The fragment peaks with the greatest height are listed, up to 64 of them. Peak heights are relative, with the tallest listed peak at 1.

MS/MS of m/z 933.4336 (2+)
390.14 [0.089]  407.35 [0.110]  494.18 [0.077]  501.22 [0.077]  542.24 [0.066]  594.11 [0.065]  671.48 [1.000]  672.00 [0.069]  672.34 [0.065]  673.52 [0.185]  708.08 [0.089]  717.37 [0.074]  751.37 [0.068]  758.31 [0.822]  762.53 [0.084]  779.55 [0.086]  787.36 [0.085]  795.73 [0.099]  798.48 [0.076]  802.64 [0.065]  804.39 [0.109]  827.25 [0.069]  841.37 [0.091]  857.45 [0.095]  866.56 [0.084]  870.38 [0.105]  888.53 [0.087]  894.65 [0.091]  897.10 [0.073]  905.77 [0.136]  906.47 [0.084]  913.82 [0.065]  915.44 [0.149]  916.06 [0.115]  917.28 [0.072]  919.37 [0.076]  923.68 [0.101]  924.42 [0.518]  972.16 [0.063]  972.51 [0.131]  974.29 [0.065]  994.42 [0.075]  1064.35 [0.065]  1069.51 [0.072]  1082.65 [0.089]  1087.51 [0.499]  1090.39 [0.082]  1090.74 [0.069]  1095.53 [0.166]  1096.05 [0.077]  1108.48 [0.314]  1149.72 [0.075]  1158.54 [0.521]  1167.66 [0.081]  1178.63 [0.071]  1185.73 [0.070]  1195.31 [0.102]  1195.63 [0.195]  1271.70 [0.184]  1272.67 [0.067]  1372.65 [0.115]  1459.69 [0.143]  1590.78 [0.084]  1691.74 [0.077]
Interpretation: QFMSTLADDVSPEAAQR
ID confidence: 0.99
Not ruled out: n/a
Chemical formula: C78H124N22O29S
Theoretical neutral mass: 1864.8625 Da
Error: -5.3 ppm
Intensity explained: 62%
Backbone bonds with an ion: 11 of 16
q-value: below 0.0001
Species: Prymnesium parvum
Neutral mass: 1864.853 Da
Marked peaks: 390.14 -> b3-NH3, 407.35 -> b3, 494.18 -> b4, 671.48 -> y6, 751.37 -> a7, 758.31 -> y7, 762.53 -> b7-NH3, 779.55 -> b7, 857.45 -> y8, 894.65 -> b8, 924.42 -> p-H2O(2+), 972.51 -> y9, 1069.51 -> y10-H2O, 1087.51 -> y10, 1090.39 -> b10-H2O, 1108.48 -> b10, 1158.54 -> y11, 1178.63 -> b11-NH3, 1195.63 -> b11, 1271.70 -> y12, 1272.67 -> y12 iso1, 1372.65 -> y13, 1459.69 -> y14, 1590.78 -> y15, 1691.74 -> b16

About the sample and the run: The sample material stems from Prymnesium parvum. Proteins were digested with trypsin. The mass spectrometer used was Orbitrap Fusion, with CID as the fragmentation method. Fragments were measured at unit resolution, so match them within 0.5 m/z.